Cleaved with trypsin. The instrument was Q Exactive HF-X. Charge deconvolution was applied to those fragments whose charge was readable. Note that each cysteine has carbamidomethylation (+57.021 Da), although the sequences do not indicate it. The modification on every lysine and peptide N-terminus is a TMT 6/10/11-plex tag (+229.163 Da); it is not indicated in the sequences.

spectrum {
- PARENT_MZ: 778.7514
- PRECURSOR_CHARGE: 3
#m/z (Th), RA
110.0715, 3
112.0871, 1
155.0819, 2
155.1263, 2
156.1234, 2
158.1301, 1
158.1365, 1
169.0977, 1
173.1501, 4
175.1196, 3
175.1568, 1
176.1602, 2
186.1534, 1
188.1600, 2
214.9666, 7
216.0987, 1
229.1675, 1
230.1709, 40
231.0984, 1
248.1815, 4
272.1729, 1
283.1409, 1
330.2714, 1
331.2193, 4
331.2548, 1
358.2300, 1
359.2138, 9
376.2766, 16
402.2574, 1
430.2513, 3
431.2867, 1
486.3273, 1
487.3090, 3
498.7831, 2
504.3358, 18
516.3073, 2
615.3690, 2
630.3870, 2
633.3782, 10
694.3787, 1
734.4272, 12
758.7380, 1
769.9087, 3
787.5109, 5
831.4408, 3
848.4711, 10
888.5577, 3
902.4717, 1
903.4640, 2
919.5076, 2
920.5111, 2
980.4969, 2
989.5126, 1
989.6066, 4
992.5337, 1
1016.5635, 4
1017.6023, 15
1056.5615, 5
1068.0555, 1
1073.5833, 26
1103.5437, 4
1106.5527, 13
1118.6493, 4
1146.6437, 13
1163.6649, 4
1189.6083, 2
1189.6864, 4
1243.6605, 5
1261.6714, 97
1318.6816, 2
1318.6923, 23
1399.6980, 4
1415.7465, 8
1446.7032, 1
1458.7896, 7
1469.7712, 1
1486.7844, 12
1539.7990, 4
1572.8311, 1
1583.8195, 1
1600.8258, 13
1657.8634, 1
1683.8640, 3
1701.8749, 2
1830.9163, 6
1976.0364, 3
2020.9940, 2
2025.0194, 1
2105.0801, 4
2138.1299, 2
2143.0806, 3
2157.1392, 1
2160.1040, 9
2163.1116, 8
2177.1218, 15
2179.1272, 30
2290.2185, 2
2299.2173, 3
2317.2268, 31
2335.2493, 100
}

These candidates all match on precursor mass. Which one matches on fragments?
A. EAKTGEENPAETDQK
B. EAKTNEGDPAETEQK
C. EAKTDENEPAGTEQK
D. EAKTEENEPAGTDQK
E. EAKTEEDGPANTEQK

Answer E: EAKTEEDGPANTEQK. b and y ion matches: 9 for A, 13 for B, 13 for C, 13 for D and 23 for E.

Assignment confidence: secure
Peak identities: 155.0819 internal GP, 169.0977 internal PA, 216.0987 internal NT, 230.1709 intact tag, 231.0984 internal TE, 283.1409 internal PAN, 331.2193 a1, 359.2138 b1, 376.2766 y1, 402.2574 a2, 430.2513 b2, 486.3273 y2-H2O, 487.3090 y2-NH3, 504.3358 y2, 615.3690 y3-H2O, 633.3782 y3, 734.4272 y4, 787.5109 b3, 831.4408 y5-NH3, 848.4711 y5, 888.5577 b4, 919.5076 y6, 920.5111 y6 isotope, 989.6066 a5, 1016.5635 y7, 1017.6023 b5, 1056.5615 y8-NH3, 1073.5833 y8, 1118.6493 a6, 1146.6437 b6, 1243.6605 b7-H2O, 1261.6714 b7, 1318.6923 b8, 1415.7465 b9, 1446.7032 y11, 1458.7896 a10, 1486.7844 b10, 1572.8311 a11, 1600.8258 b11, 1683.8640 b12-H2O, 1701.8749 b12, 1830.9163 b13, 1976.0364 y14